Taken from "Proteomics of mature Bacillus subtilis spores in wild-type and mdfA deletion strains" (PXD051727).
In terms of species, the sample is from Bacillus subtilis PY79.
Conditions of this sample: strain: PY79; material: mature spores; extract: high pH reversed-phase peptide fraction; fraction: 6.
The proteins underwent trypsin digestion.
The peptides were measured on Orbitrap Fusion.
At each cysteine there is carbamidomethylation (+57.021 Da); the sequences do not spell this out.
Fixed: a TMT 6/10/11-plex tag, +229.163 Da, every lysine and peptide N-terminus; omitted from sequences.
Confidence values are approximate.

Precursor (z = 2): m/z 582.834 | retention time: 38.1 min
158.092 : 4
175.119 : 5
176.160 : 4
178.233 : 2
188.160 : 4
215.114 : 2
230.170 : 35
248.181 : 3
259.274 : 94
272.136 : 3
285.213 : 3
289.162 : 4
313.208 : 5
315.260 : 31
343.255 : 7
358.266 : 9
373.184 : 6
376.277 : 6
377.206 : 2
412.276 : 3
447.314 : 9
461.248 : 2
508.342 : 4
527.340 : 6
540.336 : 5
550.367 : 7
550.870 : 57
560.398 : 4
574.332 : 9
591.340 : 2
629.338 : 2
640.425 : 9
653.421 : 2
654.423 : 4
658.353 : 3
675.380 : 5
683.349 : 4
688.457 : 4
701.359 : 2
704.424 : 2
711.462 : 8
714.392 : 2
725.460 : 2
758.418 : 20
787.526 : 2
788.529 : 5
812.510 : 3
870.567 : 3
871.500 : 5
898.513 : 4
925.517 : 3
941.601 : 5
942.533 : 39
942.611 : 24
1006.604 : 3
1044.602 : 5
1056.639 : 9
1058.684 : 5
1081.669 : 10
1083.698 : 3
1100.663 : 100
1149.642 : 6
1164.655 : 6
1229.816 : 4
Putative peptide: IM[Oxidation]TLATGGR
ID confidence: 90%
Alternative assignments: -
Mods: oxidation on M2; Molecular formula: C46[13C]4H90N13[15N]O15S; Calculated monoisotopic mass: 1163.6535 Da; Matched intensity: 26%; Cleavages seen: 6 of 8; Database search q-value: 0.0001; Protein: Ribose import ATP-binding protein RbsA (rbsA, P36947); Observed mass: 1163.653 Da; Stretches of unproven order: A5-T6
Marked peaks:
| m/z | ion |
|---|---|
| 175.119 | y1 |
| 289.162 | y3 |
| 461.248 | y5 |
| 574.332 | y6 |
| 675.380 | y7 |
| 343.255 | b1 |
| 591.340 | b3 |
| 704.424 | b4 |
| 158.092 | y1-NH3 |
| 215.114 | y2-NH3 |
| 272.136 | y3-NH3 |
| 373.184 | y4-NH3 |
| 658.353 | y7-NH3 |
| 758.418 | y8-CH4SO |
| 527.340 | b3-CH4SO |
| 640.425 | b4-CH4SO |
| 711.462 | b5-CH4SO |
| 812.510 | b6-CH4SO |
| 315.260 | a1 |
| 230.170 | cleaved tag |